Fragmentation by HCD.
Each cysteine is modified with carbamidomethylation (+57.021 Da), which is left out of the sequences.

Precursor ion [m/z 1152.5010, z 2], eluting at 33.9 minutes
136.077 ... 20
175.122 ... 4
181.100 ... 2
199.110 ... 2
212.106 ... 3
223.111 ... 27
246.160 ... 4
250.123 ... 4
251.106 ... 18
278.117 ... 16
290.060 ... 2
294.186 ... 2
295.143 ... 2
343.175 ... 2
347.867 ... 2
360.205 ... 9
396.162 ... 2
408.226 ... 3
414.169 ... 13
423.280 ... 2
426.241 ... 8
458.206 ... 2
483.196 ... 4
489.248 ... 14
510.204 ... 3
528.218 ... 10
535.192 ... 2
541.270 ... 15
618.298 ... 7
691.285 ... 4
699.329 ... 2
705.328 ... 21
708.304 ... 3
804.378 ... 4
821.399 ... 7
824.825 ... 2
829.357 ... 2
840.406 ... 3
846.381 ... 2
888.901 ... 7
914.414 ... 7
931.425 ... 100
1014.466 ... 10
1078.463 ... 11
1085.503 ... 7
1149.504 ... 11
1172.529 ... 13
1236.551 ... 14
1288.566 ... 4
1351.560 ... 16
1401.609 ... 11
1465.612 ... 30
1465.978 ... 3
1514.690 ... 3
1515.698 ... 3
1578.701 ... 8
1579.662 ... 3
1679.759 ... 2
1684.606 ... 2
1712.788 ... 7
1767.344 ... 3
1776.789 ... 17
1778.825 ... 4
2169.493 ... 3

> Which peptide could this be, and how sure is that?
#1 SYYNPTLNDSAM[Oxidation]PESEENAR (secure, 99%)

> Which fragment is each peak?
175.122 is y1 +R | 246.160 is y2 +A | 360.205 is y3 +N | 489.248 is y4 +E | 618.298 is y5 +E | 705.328 is y6 +S | 931.425 is y8 +PE | 1078.463 is y9 +M[Oxidation] | 1149.504 is y10 +A | 1236.551 is y11 +S | 1351.560 is y12 +D | 1465.612 is y13 +N | 1578.701 is y14 +L | 1679.759 is y15 +T | 1776.789 is y16 +P | 888.901 is y16^2 | 251.106 is b2 +SY | 414.169 is b3 +Y | 528.218 is b4 +N | 343.175 is y3-NH3 | 1014.466 is y9-CH4SO | 1085.503 is y10-CH4SO | 1172.529 is y11-CH4SO | 1401.609 is y13-CH4SO | 1514.690 is y14-CH4SO | 1712.788 is y16-CH4SO | 396.162 is b3-H2O | 510.204 is b4-H2O | 708.304 is b6-H2O | 821.399 is b7-H2O | 223.111 is a2 | 181.100 is int. PT-H2O | 199.110 is int. PT | 212.106 is int. NP | 250.123 is int. YN-CO | 278.117 is int. YN | 426.241 is int. NPTL | 541.270 is int. PTLND | 136.077 is imm(Y) | 1515.698 is y14-CH4SO isotope

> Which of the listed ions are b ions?
b2, b3 and b4.

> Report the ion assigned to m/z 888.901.
The peak at m/z 888.901 is assigned to y16^2, which represents the last 16 residues (PTLNDSAMPESEENAR), charge 2+.

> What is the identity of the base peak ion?
Assignment for m/z 931.425: y8, i.e. the last 8 residues (PESEENAR), charge 1+.